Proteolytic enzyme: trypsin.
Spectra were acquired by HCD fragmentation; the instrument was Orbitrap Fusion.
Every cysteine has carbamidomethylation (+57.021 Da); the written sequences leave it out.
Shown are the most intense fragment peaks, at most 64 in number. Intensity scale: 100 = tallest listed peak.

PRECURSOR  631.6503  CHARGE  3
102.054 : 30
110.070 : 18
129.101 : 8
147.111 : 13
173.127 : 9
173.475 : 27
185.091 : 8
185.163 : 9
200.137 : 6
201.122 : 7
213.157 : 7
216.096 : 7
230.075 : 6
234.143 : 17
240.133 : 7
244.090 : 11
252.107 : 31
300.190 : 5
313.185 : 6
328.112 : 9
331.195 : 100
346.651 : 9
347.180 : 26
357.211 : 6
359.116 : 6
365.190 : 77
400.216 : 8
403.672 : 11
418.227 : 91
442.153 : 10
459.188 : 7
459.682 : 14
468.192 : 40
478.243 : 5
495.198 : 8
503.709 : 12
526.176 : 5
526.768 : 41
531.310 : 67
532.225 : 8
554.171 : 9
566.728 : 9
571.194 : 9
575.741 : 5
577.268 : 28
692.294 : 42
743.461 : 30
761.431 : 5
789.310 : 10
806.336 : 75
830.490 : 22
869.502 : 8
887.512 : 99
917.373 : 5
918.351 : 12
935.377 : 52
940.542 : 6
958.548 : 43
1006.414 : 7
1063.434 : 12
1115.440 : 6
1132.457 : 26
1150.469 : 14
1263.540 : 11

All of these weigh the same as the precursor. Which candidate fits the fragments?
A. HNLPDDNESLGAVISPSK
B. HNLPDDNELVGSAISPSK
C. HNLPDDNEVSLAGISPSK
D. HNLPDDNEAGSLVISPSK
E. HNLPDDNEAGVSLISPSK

D fits best. Matching b and y ions: 16 for A, 15 for B, 15 for C, 25 for D and 21 for E.

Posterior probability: 99%
Peaks accounted for: immonium E = 102.054; immonium H = 110.070; y1-H2O = 129.101; y1 = 147.111; int SL-CO = 173.127; int SP = 185.091; int LV-CO = 185.163; int SL = 201.122; int LV = 213.157; int AGS = 216.096; int DN = 230.075; y2 = 234.143; int NE = 244.090; b2 = 252.107; int SLV = 300.190; y3-H2O = 313.185; int PDD = 328.112; y3 = 331.195; b6^2 = 346.651; b3-H2O = 347.180; int GSLV = 357.211; int DNE = 359.116; b3 = 365.190; y4-H2O = 400.216; b7^2 = 403.672; y4 = 418.227; int PDDN = 442.153; b8-H2O^2 = 459.188; b8-NH3^2 = 459.682; b8^2 = 468.192; b9-NH3^2 = 495.198; b9^2 = 503.709; y5 = 531.310; b10^2 = 532.225; b11-H2O^2 = 566.728; int PDDNE = 571.194; b11^2 = 575.741; b5 = 577.268; b6 = 692.294; y7 = 743.461; b7-NH3 = 789.310; b7 = 806.336; y8 = 830.490; y9-H2O = 869.502; y9 = 887.512; b8-H2O = 917.373; b8-NH3 = 918.351; b8 = 935.377; y10-H2O = 940.542; y10 = 958.548; b9 = 1006.414; b10 = 1063.434; b11-H2O = 1132.457; b11 = 1150.469; b12 = 1263.540